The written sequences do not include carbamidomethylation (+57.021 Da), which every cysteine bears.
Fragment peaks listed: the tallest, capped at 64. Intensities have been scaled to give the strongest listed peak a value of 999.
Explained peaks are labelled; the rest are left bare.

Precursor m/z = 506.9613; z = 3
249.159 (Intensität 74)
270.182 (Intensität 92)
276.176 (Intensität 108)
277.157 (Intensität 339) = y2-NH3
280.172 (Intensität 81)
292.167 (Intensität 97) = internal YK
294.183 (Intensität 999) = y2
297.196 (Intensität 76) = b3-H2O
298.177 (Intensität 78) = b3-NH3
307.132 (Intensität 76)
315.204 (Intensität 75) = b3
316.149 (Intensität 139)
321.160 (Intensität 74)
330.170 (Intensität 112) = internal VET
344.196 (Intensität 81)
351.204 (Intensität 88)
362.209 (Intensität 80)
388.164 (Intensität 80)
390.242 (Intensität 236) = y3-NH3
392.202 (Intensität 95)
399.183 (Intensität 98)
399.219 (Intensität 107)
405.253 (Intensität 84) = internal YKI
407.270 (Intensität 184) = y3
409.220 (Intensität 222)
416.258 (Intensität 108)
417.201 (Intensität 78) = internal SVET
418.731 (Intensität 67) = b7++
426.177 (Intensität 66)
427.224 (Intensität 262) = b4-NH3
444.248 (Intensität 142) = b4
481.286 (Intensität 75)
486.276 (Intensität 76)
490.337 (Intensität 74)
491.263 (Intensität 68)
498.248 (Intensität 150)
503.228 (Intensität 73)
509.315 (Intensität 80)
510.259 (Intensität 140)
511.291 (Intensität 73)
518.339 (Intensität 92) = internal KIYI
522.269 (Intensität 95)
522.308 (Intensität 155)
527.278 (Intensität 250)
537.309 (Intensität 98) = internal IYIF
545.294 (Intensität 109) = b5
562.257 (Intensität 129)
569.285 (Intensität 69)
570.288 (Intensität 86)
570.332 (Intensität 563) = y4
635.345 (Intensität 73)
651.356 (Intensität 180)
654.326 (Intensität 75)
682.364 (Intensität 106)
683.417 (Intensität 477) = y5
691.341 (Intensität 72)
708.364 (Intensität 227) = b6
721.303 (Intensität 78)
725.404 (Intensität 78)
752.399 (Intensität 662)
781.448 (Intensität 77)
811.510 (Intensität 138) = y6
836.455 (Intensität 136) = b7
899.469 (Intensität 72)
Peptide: KSVETYKIYIFK (confidence 99%)
Chemical formula: C74H115N15O19; Calculated mass: 1517.8494 Da; Error: +8.4 ppm; Intensity explained: 50%; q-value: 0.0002; Stretches of unproven order: K1-V3, F11-K12

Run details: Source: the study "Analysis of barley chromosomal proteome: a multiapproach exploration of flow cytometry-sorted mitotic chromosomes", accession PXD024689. Taxonomy: Hordeum vulgare. Cleavage enzyme: trypsin. MS instrument: maXis.